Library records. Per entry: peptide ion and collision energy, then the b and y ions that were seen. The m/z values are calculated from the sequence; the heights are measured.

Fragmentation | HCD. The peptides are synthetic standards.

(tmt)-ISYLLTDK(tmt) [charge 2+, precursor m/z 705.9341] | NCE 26
1. 343.2543|10 (b1)
2. 376.2757|30 (y1)
3. 705.4344|320 (y4)
4. 706.4337|1000 (b4)
5. 1035.5924|20 (b7)
6. 1068.6139|20 (y7)

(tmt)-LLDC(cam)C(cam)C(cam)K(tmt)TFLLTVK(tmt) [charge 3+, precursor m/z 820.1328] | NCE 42
1. 343.2543|730 (b1)
2. 376.2757|1000 (y1)
3. 456.3383|260 (b2)
4. 475.3441|340 (y2)
5. 571.3653|700 (b3)
6. 576.3918|500 (y3)
7. 689.4759|320 (y4)
8. 704.8612|110 (b7^2)
9. 731.3959|100 (b4)
10. 755.3850|160 (b8^2)
11. 802.5599|140 (y5)
12. 828.9193|190 (b9^2)
13. 885.4613|130 (b10^2)
14. 891.4266|60 (b5)
15. 942.0033|60 (b11^2)
16. 944.5166|60 (y11^2)
17. 949.6284|80 (y6)
18. 1050.6760|70 (y7)
19. 1051.4573|60 (b6)

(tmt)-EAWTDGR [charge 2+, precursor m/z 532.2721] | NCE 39
1. 175.1190|160 (y1)
2. 232.1404|1000 (y2)
3. 347.1674|30 (y3)
4. 359.2128|170 (b1)
5. 430.2499|190 (b2)
6. 448.2150|10 (y4)
7. 616.3292|140 (b3)
8. 634.2944|30 (y5)
9. 705.3315|110 (y6)
10. 717.3769|50 (b4)
11. 832.4039|360 (b5)

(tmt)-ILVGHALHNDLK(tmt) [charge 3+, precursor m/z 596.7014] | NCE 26
1. 343.2543|100 (b1)
2. 375.2472|340 (b5^2)
3. 376.2757|260 (y1)
4. 410.7657|530 (b6^2)
5. 428.2479|1000 (y5^2)
6. 456.3383|60 (b2)
7. 467.3078|300 (b7^2)
8. 484.7899|190 (y6^2)
9. 489.3598|360 (y2)
10. 520.3085|170 (y7^2)
11. 535.8372|400 (b8^2)
12. 555.4067|80 (b3)
13. 588.8380|110 (y8^2)
14. 592.8587|250 (b9^2)
15. 604.3867|350 (y3)
16. 612.4282|160 (b4)
17. 650.3722|310 (b10^2)
18. 666.8829|50 (y10^2)
19. 706.9142|120 (b11^2)
20. 718.4297|780 (y4)
21. 723.4249|120 (y11^2)
22. 749.4871|170 (b5)
23. 820.5242|300 (b6)
24. 855.4886|380 (y5)
25. 933.6083|430 (b7)
26. 968.5726|80 (y6)

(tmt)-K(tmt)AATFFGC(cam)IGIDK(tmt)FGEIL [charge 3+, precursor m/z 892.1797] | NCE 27
1. 245.1860|140 (y2)
2. 365.2548|60 (b3^2)
3. 415.7787|100 (b4^2)
4. 431.2500|20 (y4)
5. 489.3128|240 (b5^2)
6. 562.8470|380 (b6^2)
7. 578.3184|80 (y5)
8. 582.3473|40 (y8^2)
9. 591.3578|180 (b7^2)
10. 610.8580|80 (y9^2)
11. 667.4001|80 (y10^2)
12. 671.3731|1000 (b8^2)
13. 727.9152|960 (b9^2)
14. 756.4259|560 (b10^2)
15. 812.9679|540 (b11^2)
16. 849.4603|60 (y13^2)
17. 870.4814|500 (b12^2)
18. 935.5764|220 (y6)
19. 977.6184|40 (b5)
20. 1049.1104|180 (b13^2)
21. 1050.6033|320 (y7)
22. 1122.6445|60 (b14^2)
23. 1124.6869|80 (b6)
24. 1163.6874|100 (y8)
25. 1181.7083|40 (b7)
26. 1215.6765|160 (b16^2)
27. 1220.7089|520 (y9)
28. 1333.7928|120 (y10)
29. 1341.7389|60 (b8)
30. 1454.8230|60 (b9)

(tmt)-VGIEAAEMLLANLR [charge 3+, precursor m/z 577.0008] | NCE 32
1. 175.1190|90 (y1)
2. 288.2030|40 (y2)
3. 402.2459|190 (y3)
4. 473.2831|820 (y4)
5. 499.3441|100 (b3)
6. 586.3671|960 (y5)
7. 628.3867|360 (b4)
8. 699.4238|930 (b5)
9. 770.4610|320 (b6)
10. 830.4917|320 (y7)
11. 899.5035|1000 (b7)
12. 959.5342|180 (y8)
13. 1030.5441|480 (b8)
14. 1143.6281|50 (b9)

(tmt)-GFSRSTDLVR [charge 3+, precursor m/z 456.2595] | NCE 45
1. 175.1190|1000 (y1)
2. 274.1874|140 (y2)
3. 287.1917|360 (b1)
4. 339.2003|100 (b4^2)
5. 382.7163|30 (b5^2)
6. 387.2714|500 (y3)
7. 423.7432|10 (y7^2)
8. 433.2401|50 (b6^2)
9. 434.2601|330 (b2)
10. 467.2592|30 (y8^2)
11. 490.7536|720 (b7^2)
12. 502.2984|170 (y4)
13. 521.2921|150 (b3)
14. 603.3461|110 (y5)
15. 690.3781|190 (y6)
16. 980.4999|20 (b7)

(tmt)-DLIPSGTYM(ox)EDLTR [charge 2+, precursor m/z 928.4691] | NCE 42
1. 175.1190|190 (y1)
2. 276.1666|40 (y2)
3. 345.1971|1000 (b1)
4. 389.2507|290 (y3)
5. 458.2812|610 (b2)
6. 504.2776|60 (y4)
7. 571.3653|220 (b3)
8. 633.3203|20 (y5)
9. 812.4716|10 (b6)
10. 913.5192|10 (b7)

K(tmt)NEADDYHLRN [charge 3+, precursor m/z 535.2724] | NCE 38
1. 133.0608|620 (y1)
2. 270.1561|250 (y4^2)
3. 289.1619|120 (y2)
4. 301.1790|130 (b3^2)
5. 351.6877|130 (y5^2)
6. 402.2459|350 (y3)
7. 472.3081|1000 (b2)
8. 502.2332|90 (y8^2)
9. 539.3049|360 (y4)
10. 601.3507|610 (b3)
11. 702.3682|270 (y5)
12. 787.4147|170 (b5)
13. 817.3951|230 (y6)
14. 902.4417|410 (b6)
15. 932.4221|290 (y7)
16. 1003.4592|160 (y8)
17. 1065.5050|160 (b7)

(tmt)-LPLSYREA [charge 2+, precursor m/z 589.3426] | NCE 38
1. 343.2543|730 (b1)
2. 375.1987|40 (y3)
3. 440.3070|30 (b2)
4. 480.2974|160 (b6^2)
5. 538.2620|30 (y4)
6. 544.8187|60 (b7^2)
7. 553.3911|140 (b3)
8. 625.2940|60 (y5)
9. 640.4232|250 (b4)
10. 738.3781|50 (y6)
11. 803.4865|70 (b5)
12. 835.4308|1000 (y7)